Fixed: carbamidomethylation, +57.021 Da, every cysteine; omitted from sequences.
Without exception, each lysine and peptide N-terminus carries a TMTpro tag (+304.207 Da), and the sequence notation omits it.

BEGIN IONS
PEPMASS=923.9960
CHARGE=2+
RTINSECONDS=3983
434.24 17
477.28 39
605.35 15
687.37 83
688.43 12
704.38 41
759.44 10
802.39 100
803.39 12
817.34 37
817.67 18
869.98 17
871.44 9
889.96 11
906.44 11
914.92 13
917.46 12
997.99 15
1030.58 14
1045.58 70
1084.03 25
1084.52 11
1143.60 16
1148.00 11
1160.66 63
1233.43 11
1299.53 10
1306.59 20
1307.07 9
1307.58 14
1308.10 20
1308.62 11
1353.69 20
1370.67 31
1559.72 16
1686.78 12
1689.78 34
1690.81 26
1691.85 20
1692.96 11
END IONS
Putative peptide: GDQVLIN[+0.9840]DGNVELR
Posterior probability: 99%
Mods: deamidation on N7
Formula: C72[13C]7H132N20[15N]2O28
Precursor mass error: +0.9 ppm
Intensity explained: 63%
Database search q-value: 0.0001
Observed mass: 1845.977 Da
Stretches of unproven order: G1-D2, G9-E12, L13-R14
Ion assignments:
m/z 802.39: y7
m/z 687.37: y6
m/z 1045.58: b7
m/z 1160.66: b8
m/z 704.38: b4
m/z 477.28: b2
m/z 817.34: b5
m/z 1370.67: y12
m/z 1353.69: y12-NH3
m/z 1143.60: y10
m/z 1559.72: b12
m/z 605.35: b3
m/z 1030.58: y9
m/z 914.92: prec-H2O^2
m/z 917.46: y8
m/z 688.43: y6 13C
m/z 803.39: y7 13C

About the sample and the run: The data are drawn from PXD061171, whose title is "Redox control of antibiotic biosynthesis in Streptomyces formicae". Species: Streptomyces formicae. Sample details: material: whole-cell biomass; medium: SFM agar; time: 5 days growth. enzyme=trypsin. Spectra were acquired by CID fragmentation; the instrument was Orbitrap Eclipse. Expect fragment mass errors of up to 0.5 m/z.